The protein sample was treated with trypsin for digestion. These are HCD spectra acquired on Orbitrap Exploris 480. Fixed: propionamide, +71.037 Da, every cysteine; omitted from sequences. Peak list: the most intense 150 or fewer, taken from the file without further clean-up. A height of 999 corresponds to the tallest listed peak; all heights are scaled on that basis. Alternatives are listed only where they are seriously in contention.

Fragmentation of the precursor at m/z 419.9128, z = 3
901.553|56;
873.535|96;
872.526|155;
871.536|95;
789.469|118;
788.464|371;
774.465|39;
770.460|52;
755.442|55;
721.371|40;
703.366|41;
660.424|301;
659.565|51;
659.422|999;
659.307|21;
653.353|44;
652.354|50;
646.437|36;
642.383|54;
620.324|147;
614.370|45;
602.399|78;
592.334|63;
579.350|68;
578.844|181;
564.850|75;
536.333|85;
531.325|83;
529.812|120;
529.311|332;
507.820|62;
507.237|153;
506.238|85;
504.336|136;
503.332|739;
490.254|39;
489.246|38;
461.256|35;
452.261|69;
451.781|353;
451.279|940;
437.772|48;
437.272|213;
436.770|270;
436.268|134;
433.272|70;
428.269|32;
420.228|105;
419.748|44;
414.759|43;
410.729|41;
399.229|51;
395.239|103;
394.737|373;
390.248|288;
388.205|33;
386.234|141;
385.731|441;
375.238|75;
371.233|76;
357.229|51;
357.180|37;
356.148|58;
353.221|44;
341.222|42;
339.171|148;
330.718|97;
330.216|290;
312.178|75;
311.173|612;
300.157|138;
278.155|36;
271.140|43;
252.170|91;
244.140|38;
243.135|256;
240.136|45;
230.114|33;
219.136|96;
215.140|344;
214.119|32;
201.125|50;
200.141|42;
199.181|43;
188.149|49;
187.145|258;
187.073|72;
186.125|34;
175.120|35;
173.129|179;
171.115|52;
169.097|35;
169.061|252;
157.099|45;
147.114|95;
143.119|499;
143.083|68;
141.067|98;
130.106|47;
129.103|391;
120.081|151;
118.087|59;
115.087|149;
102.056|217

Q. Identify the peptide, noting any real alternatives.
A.
- EGGILEGVISRK, very strong, 99%

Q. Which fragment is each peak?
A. a1+ 102.056 | y1-H2O+ 129.103 | y1-H2O+ 13C 130.106 | GI-CO internal 143.119 | y1+ 147.114 | GV internal 157.099 | b2-H2O+ 169.061 | GI internal 171.115 | IS-CO internal 173.129 | b2+ 187.073 | IS internal 201.125 | LE-CO internal 215.140 | LE internal 243.135 | SR internal 244.140 | y4++ 252.170 | LEG internal 300.157 | y6++ 330.216 | y6++ 13C 330.718 | b4-H2O+ 339.171 | GGIL internal 341.222 | b4+ 357.180 | ISR internal 357.229 | y7-H2O++ 385.731 | y7-H2O++ 13C 386.234 | y3+ 390.248 | y7++ 394.737 | y7++ 13C 395.239 | LEGV internal 399.229 | y8++ 451.279 | y8++ 13C 451.781 | y4+ 503.332 | y4+ 13C 504.336 | y9++ 507.820 | y10++ 536.333 | y5+ 602.399 | y6+ 659.422 | y6+ 13C 660.424 | y7-H2O+ 770.460 | y7+ 788.464 | y7+ 13C 789.469 | y8+ 901.553

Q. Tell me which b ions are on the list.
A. b2 and b4.

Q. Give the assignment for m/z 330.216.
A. m/z 330.216 is due to y6++, that is, the last 6 residues (GVISRK), charge 2+.